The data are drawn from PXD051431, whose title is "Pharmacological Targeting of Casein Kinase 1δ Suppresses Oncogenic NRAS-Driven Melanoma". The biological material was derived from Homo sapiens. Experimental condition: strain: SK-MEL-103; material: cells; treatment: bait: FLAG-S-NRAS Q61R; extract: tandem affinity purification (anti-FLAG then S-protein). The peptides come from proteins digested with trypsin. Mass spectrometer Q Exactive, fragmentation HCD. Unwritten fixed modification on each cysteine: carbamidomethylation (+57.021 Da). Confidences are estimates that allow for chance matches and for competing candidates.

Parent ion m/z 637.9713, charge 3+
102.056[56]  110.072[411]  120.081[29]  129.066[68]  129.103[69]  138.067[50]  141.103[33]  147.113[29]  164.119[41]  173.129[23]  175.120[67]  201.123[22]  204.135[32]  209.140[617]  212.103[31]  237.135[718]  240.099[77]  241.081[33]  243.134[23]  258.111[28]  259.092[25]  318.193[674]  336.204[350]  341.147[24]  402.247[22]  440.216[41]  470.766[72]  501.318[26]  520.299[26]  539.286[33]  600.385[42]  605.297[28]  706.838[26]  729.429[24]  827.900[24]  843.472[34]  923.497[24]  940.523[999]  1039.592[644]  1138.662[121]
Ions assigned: no ion series assigned
Peptide call: no peptide assigned